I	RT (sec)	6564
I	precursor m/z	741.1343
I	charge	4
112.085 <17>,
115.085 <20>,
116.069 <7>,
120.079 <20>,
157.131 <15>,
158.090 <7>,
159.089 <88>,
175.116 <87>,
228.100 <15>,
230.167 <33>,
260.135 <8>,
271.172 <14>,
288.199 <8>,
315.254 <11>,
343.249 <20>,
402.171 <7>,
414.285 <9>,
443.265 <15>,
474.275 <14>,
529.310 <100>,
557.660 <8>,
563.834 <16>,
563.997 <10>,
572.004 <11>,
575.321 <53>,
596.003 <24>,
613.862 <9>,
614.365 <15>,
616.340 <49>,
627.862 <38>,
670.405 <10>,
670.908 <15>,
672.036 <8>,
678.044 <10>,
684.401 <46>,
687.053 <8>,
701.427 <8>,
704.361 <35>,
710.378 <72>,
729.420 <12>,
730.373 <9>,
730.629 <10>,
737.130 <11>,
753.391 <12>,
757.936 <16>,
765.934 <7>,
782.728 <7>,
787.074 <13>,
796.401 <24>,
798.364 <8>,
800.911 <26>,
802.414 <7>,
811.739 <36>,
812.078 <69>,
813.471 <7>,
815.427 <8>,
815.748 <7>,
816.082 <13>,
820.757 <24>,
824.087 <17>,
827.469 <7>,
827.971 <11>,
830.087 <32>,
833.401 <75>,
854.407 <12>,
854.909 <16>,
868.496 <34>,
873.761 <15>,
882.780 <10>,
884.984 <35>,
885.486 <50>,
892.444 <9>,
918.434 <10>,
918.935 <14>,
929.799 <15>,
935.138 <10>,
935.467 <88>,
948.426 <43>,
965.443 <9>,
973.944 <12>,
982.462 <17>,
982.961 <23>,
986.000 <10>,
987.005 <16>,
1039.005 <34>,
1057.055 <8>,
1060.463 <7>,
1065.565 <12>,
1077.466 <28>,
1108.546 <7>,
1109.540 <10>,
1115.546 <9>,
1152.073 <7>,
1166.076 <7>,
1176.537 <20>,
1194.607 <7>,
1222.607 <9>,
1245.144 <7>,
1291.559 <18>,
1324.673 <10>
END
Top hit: (+229.16)-LADSLRLQQLFRDVEDEETWIR
Confidence: 99%
Precursor error: -16.1 ppm
Intensity explained: 73%
Bond coverage: 21 of 21
Protein match: Spectrin alpha chain, non-erythrocytic 1 (Sptan1, P16546)
Protein's organism: Mus musculus
Precursor neutral mass: 2960.508 Da
Residues the ladder does not order: none
What each peak is: y1 175.116 | y2 288.199 | y3 474.275 | y4 575.321 | y5 704.361 | y6 833.401 | y7 948.426 | y8 1077.466 | y9 1176.537 | y10 1291.559 | y13(2+) 854.407 | y14(2+) 918.434 | y15(2+) 982.462 | y16(2+) 1039.005 | y18(3+) 782.728 | y19(3+) 811.739 | y21(3+) 873.761 | b1 343.249 | b2 414.285 | b3 529.310 | b4 616.340 | b5 729.420 | b6(2+) 443.265 | b8(2+) 563.834 | b9(2+) 627.862 | b10(2+) 684.401 | b11(2+) 757.936 | b12(3+) 557.660 | b13(3+) 596.003 | b15(3+) 672.036 | b16(3+) 710.378 | b17(3+) 753.391 | b18(3+) 796.401 | b19(3+) 830.087 | b21(3+) 929.799 | y1-NH3 158.090 | y2-NH3 271.172 | y15-NH3(2+) 973.944 | y17-NH3(2+) 1108.546 | b6-NH3 868.496 | b12-NH3(2+) 827.469 | b13-NH3(2+) 884.984 | a1 315.254 | a5 701.427 | R-NH3 immonium 112.085 | F immonium 120.079 | W immonium 159.089 | whole tag 230.167 | y19(3+) 13C 812.078 | b12-NH3(2+) 13C 827.971 | y13(2+) 13C 854.909 | b13-NH3(2+) 13C 885.486 | y14(2+) 13C 918.935 | y15(2+) 13C 982.961

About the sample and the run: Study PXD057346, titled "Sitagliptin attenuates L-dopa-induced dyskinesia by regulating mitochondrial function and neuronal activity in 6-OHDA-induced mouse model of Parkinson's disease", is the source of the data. The material is from Mus musculus. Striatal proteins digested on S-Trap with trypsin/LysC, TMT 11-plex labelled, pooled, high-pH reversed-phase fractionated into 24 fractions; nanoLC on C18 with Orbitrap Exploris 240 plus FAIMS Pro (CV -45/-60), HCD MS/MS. The sample: run type: fraction series; material: striatum; mixed conditions: vehicle + L-dopa and sitagliptin + L-dopa; fraction: fraction 07. The enzyme used for digestion was trypsin. Fragmentation: HCD; instrument: Orbitrap Exploris 240.